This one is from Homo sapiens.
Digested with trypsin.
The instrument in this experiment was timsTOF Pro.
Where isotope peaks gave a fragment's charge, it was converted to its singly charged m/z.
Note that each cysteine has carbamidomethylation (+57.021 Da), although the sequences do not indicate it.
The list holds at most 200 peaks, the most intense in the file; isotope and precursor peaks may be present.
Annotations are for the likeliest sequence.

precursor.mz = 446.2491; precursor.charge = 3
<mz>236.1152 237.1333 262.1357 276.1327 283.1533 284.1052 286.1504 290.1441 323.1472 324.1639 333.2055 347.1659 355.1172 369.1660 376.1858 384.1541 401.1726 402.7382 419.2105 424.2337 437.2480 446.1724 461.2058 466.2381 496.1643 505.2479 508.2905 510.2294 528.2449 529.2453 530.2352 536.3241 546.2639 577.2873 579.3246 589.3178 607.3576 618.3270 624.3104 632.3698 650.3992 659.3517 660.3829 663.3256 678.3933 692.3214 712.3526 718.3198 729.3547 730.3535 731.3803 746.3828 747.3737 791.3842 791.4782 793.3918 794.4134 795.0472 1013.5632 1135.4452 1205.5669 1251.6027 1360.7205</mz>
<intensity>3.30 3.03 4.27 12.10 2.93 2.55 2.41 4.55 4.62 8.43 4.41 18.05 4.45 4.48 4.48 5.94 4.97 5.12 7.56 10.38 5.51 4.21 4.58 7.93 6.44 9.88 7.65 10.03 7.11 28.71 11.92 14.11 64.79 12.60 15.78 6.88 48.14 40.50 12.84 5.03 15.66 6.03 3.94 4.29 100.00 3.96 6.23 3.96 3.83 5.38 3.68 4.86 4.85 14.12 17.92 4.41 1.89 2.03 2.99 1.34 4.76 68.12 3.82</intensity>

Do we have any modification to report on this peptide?
Yes, it is modified: deamidation on N12.

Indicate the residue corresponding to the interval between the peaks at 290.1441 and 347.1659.
For a gap of 57.0218, the match is glycine (G), with residue mass 57.0215.

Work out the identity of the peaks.
290.1441 y2 +N(deam)R, 347.1659 y3 +G, 546.2639 y5 +QA, 659.3517 y6 +L, 1013.5632 y10, 324.1639 b3 +VSH, 536.3241 b5 +VL, 607.3576 b6 +A, 678.3933 b7 +A, 791.4782 b8 +L, 401.1726 y4-17, 529.2453 y5-17, 660.3829 b7-18, 650.3992 a7, 237.1333 int. HV, 437.2480 int. SHVL

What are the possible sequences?
VSHVLAALQAGN(deam)R (98%)

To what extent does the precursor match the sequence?
m/z calculated: 446.2492. Resulting error: -0.3 ppm.

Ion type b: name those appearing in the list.
b3, b5, b6, b7 and b8.

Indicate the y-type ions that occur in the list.
y2, y3, y5, y6 and y10.

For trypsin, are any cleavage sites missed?
Missed cleavages: none.